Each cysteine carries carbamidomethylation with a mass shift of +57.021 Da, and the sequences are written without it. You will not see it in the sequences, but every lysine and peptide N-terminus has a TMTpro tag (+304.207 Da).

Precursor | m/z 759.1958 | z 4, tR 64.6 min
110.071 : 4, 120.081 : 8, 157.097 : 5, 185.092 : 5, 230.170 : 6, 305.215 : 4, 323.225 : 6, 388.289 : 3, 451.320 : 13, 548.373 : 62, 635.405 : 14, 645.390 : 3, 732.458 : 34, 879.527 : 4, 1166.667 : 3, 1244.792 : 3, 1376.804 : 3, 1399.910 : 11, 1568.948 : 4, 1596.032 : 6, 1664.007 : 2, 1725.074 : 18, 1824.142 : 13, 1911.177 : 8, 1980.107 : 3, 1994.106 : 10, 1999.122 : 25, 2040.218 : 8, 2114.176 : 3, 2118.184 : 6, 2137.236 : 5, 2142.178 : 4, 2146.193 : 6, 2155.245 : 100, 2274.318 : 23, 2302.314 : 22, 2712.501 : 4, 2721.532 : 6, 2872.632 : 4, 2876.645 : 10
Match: KETKPVEVSEDFPSPK
Reliability: near certain, 99%
Formula: C113[13C]28H229N23[15N]8O40 | Theoretical neutral mass: 3032.7540 Da | Mass error: +0.0 ppm | Bond coverage: 11 of 15 | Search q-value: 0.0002 | Neutral mass: 3032.754 Da | Order not shown by the fragments: K1-K4, P5-V6
Fragment annotation:
120.081 immonium F
157.097 internal-PS-CO
185.092 internal-PS
305.215 cleaved tag
451.320 y1+
548.373 y2+
635.405 y3+
732.458 y4+
879.527 y5+
1399.910 b4+
1596.032 b6+
1725.074 b7+
1824.142 b8+
1911.177 b9+
2040.218 b10+
2137.236 b11-H2O+
2155.245 b11+
2274.318 a12+
2302.314 b12+

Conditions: The analysed material came from Rattus norvegicus. Recorded for this sample: material: hippocampus; time: young adult (8 weeks old at start); tmt mix: ethanol gavage and water gavage rats; fraction: 6. The enzyme used for digestion was trypsin. Spectra were acquired on Q Exactive HF.